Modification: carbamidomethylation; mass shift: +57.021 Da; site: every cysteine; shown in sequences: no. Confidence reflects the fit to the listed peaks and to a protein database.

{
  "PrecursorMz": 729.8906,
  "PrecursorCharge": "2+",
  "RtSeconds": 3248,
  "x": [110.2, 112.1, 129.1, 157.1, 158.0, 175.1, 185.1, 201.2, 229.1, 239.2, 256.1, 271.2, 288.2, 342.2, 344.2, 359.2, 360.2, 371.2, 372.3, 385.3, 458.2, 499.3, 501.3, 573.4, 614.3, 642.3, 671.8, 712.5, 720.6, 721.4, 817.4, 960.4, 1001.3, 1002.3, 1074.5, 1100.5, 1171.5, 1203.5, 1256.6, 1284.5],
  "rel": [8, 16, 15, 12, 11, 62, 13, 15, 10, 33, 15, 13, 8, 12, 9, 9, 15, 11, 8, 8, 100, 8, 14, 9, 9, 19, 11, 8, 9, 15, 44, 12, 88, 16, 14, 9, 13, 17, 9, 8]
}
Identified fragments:
175.1,y1
288.2,y2
359.2,y3
458.2,y4
573.4,y5
817.4,y7
960.4,y8
1074.5,y9
1203.5,y10
256.1,b2
385.3,b3
499.3,b4
642.3,b5
1001.3,b8
501.3,b8 2+
1100.5,b9
1171.5,b10
1284.5,b11
157.1,y1-H2O
271.2,y2-NH3
342.2,y3-NH3
239.2,b2-NH3
614.3,a5
1256.6,a11
720.6,parent-H2O 2+
1002.3,b8 iso1
Ranking:
- VRENE[+14.0157]PFDVALR | 90%
PTMs: methylation on E5
Theoretical neutral mass: 1457.7627 Da
Error: +2.7 ppm
Intensity explained: 77%
Cleavages seen: 9 of 11
Stretches of unproven order: V1-R2, P6-F7

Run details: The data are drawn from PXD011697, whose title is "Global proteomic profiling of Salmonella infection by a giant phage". The biological material was derived from Salmonella phage SPN3US. Sample details: material: cells; medium: M9CA medium with glucose. Proteins were digested with trypsin. Instrument for these spectra: Orbitrap Fusion Lumos. Fragment tolerance: 0.5 m/z.